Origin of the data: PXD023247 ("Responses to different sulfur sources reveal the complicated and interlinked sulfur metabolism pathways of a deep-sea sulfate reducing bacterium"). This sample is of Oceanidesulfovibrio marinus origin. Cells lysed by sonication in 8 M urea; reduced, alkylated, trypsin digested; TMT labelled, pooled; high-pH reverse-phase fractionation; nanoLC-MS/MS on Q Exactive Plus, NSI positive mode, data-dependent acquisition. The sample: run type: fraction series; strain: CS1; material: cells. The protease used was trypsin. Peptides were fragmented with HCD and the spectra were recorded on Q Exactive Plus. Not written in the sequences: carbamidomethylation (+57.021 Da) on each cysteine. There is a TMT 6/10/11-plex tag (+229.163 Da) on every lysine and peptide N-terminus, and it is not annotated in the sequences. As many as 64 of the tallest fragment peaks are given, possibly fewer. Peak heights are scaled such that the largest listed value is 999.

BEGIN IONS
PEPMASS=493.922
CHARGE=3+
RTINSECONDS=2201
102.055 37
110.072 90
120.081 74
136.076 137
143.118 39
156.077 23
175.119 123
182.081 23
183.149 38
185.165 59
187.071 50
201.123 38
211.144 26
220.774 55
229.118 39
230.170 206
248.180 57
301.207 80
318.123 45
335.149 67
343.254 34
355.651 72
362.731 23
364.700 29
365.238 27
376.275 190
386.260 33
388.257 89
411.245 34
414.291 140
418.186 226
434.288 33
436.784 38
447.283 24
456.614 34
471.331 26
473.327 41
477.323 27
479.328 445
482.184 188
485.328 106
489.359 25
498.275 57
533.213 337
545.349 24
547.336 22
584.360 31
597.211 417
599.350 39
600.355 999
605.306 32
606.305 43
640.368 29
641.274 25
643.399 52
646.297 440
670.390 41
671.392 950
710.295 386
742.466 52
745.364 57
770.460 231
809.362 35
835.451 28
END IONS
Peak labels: 175.12 y1; 335.15 y2; 482.18 y3; 597.21 y4; 710.30 y5; 355.65 y5++; 809.36 y6; 301.21 b1; 414.29 b2; 485.33 b3; 600.36 b4; 671.39 b5; 770.46 b6; 318.12 y2-NH3; 418.19 y3-CH4SO; 533.21 y4-CH4SO; 646.30 y5-CH4SO; 745.36 y6-CH4SO; 643.40 a5; 742.47 a6; 187.07 internal AD; 201.12 internal LD-CO; 229.12 internal LD; 230.17 tag ion
Putative peptide: ALADAVLDM(ox)CR
Probability: 99%
Calculated mass: 1478.7424 Da | Intensity explained: 71% | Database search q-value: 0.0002 | Source protein: Ribosomal silencing factor RsfS (rsfS, A0A6P1ZH61)